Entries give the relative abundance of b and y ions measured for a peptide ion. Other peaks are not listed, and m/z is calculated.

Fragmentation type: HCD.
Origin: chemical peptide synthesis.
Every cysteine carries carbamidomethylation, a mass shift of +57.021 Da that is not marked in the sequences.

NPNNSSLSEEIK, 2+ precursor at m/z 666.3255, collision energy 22
1) mz:147.113; y:13; assignment:y1
2) mz:212.103; y:17; assignment:b2
3) mz:260.197; y:13; assignment:y2
4) mz:326.146; y:7; assignment:b3
5) mz:389.239; y:6; assignment:y3
6) mz:440.189; y:10; assignment:b4
7) mz:518.282; y:5; assignment:y4
8) mz:527.221; y:5; assignment:b5
9) mz:560.778; y:16; assignment:y10 2+
10) mz:605.314; y:20; assignment:y5
11) mz:609.304; y:100; assignment:y11 2+
12) mz:614.253; y:1; assignment:b6
13) mz:718.398; y:9; assignment:y6
14) mz:727.337; y:2; assignment:b7
15) mz:805.430; y:16; assignment:y7
16) mz:814.369; y:1; assignment:b8
17) mz:892.462; y:21; assignment:y8
18) mz:943.412; y:1; assignment:b9
19) mz:1006.505; y:21; assignment:y9
20) mz:1072.454; y:7; assignment:b10
21) mz:1120.548; y:13; assignment:y10
22) mz:1185.538; y:3; assignment:b11

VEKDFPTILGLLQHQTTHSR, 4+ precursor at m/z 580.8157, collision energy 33
1) mz:175.119; y:7; assignment:y1
2) mz:201.107; y:1; assignment:y5 3+
3) mz:229.118; y:8; assignment:b2
4) mz:262.151; y:4; assignment:y2
5) mz:357.213; y:1; assignment:b3
6) mz:358.684; y:3; assignment:b6 2+
7) mz:399.210; y:5; assignment:y3
8) mz:407.555; y:1; assignment:y10 3+
9) mz:409.208; y:4; assignment:b7 2+
10) mz:426.562; y:2; assignment:y11 3+
11) mz:433.715; y:13; assignment:y7 2+
12) mz:464.257; y:8; assignment:y12 3+
13) mz:465.750; y:3; assignment:b8 2+
14) mz:472.240; y:4; assignment:b4
15) mz:497.744; y:6; assignment:y8 2+
16) mz:500.258; y:6; assignment:y4
17) mz:554.286; y:22; assignment:y9 2+
18) mz:601.305; y:14; assignment:y5
19) mz:610.828; y:12; assignment:y10 2+
20) mz:619.309; y:11; assignment:b5
21) mz:639.339; y:100; assignment:y11 2+
22) mz:641.351; y:1; assignment:b17 3+
23) mz:655.350; y:2; assignment:y17 3+
24) mz:695.881; y:69; assignment:y12 2+
25) mz:698.048; y:2; assignment:y18 3+
26) mz:716.361; y:2; assignment:b6
27) mz:729.364; y:20; assignment:y6
28) mz:752.423; y:13; assignment:y13 2+
29) mz:802.947; y:5; assignment:y14 2+
30) mz:817.409; y:17; assignment:b7
31) mz:851.473; y:2; assignment:y15 2+
32) mz:866.423; y:19; assignment:y7
33) mz:930.493; y:13; assignment:b8
34) mz:994.481; y:8; assignment:y8
35) mz:1100.599; y:2; assignment:b10
36) mz:1107.565; y:3; assignment:y9

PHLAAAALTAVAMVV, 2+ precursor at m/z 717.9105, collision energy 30
1) mz:217.155; y:20; assignment:y2
2) mz:235.119; y:6; assignment:b2
3) mz:373.221; y:4; assignment:b8 2+
4) mz:423.745; y:18; assignment:b9 2+
5) mz:459.264; y:65; assignment:b10 2+
6) mz:490.277; y:5; assignment:b5
7) mz:508.798; y:100; assignment:b11 2+
8) mz:544.317; y:88; assignment:b12 2+
9) mz:561.314; y:6; assignment:b6
10) mz:609.837; y:5; assignment:b13 2+
11) mz:632.352; y:7; assignment:b7
12) mz:659.371; y:4; assignment:b14 2+
13) mz:745.436; y:12; assignment:b8
14) mz:846.483; y:12; assignment:b9
15) mz:917.520; y:31; assignment:b10
16) mz:1016.581; y:18; assignment:y11
17) mz:1016.589; y:18; assignment:b11
18) mz:1087.618; y:41; assignment:y12
19) mz:1087.626; y:41; assignment:b12
20) mz:1218.666; y:16; assignment:b13